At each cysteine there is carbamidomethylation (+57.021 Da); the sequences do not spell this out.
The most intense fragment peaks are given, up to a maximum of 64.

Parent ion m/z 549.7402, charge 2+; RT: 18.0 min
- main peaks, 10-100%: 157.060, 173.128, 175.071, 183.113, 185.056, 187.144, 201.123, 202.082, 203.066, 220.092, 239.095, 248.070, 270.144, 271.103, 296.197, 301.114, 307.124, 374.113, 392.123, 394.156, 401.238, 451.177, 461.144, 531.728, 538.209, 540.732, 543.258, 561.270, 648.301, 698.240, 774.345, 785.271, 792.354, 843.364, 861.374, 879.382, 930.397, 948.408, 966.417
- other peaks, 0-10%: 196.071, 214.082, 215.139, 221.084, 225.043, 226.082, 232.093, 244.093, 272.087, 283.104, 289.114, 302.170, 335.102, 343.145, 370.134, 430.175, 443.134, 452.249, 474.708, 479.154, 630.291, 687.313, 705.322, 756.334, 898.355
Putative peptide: VTISCSGSSSN (99%)
Precursor error: -0.1 ppm; Bonds covered: 9 of 10; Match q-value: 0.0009; Order not shown by the fragments: V1-T2
Annotated peaks: {"220.092": "y2+", "201.123": "b2+", "538.209": "y6+", "203.066": "y2-NH3+", "296.197": "b3-H2O+", "173.128": "a2+", "948.408": "b10-H2O+", "785.271": "y8+", "451.177": "y5+", "248.070": "internal SC", "307.124": "y3+", "183.113": "b2-H2O+", "698.240": "y7+", "861.374": "b9-H2O+", "540.732": "parent-H2O++", "401.238": "b4+", "202.082": "y2-H2O+", "394.156": "y4+", "157.060": "internal SS-H2O", "966.417": "b10+", "774.345": "b8-H2O+", "543.258": "b5-H2O+", "175.071": "internal SS", "187.144": "internal TI-CO", "792.354": "b8+", "561.270": "b5+", "392.123": "internal SCSG", "879.382": "b9+", "648.301": "b6+", "898.355": "y9+", "215.139": "internal TI", "289.114": "y3-H2O+", "630.291": "b6-H2O+", "687.313": "b7-H2O+", "232.093": "internal SGS", "214.082": "internal SGS-H2O", "335.102": "internal SCS", "302.170": "internal TIS", "705.322": "b7+"}

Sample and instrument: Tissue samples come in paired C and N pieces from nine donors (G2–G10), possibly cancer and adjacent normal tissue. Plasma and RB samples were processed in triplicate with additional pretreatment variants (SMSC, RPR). Sample conditions: material: plasma. Digestion enzyme: trypsin. Spectra were acquired by HCD fragmentation.